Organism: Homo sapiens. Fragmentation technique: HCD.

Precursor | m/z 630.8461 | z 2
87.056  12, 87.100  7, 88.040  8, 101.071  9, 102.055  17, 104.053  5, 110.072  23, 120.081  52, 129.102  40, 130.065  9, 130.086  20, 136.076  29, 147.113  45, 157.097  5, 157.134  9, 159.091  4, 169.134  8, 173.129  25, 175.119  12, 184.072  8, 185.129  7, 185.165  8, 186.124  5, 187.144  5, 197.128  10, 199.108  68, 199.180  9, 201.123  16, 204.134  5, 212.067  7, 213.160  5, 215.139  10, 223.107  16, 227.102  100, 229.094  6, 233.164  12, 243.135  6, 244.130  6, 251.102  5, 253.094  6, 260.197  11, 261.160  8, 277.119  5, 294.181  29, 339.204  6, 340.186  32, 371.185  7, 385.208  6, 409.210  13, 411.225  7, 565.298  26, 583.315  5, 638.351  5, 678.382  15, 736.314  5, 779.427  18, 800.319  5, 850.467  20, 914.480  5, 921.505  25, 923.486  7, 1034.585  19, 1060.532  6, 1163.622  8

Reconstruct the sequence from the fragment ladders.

Converting the precursor at m/z 630.8461 (2+) to neutral mass gives 1259.678 Da.

y series, C-terminal end first, starting from the mass of water plus a proton (19.018):
y1 147.113: +128.095 = K
y2 294.181: +147.068 = F
y3 409.210: +115.029 = D
y(n) 565.298: +156.088 = perhaps R, or G + V (order unknown)
y(n) 678.382: +113.084 = L/I
y(n) 779.427: +101.045 = T
y(n) 850.467: +71.040 = A
y(n) 921.505: +71.038 = A
y(n) 1034.585: +113.080 = L/I
y(n) 1163.622: +129.037 = E
Subtracting the last y ion from MH+: 97.06 = P

b ions, from the N-terminus, starting at a proton (1.007):
b2 227.102: +226.095 = perhaps E + P (order unknown)
b3 340.186: +113.084 = L/I
b4 411.225: +71.039 = A

From these steps alone: PELAATL<gap 156.088>DFK. L = Leu or Ile.

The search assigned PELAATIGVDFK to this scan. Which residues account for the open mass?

156.088 Da is GV, whose residues add up to 156.090.
Peptide mass: 1259.676 Da (calculated).

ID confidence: near certain, 99%
Peak labels: y1+ (147.113) | y2+ (294.181) | y3+ (409.210) | y5+ (565.298) | y6+ (678.382) | y7+ (779.427) | y8+ (850.467) | y9+ (921.505) | y10+ (1034.585) | y11+ (1163.622) | b2+ (227.102) | b3+ (340.186) | b4+ (411.225) | y1-H2O+ (129.102) | y1-NH3+ (130.086) | a2+ (199.108) | int(GV) (157.097) | int(LA-CO) (157.134) | int(LA) (185.129) | int(TI-CO) (187.144) | int(TI-H2O) (197.128) | int(TI) (215.139) | int(EL) (243.135) | int(AAT) (244.130) | int(ELAA) (385.208) | Imm-D (88.040) | Imm-E (102.055) | Imm-F (120.081)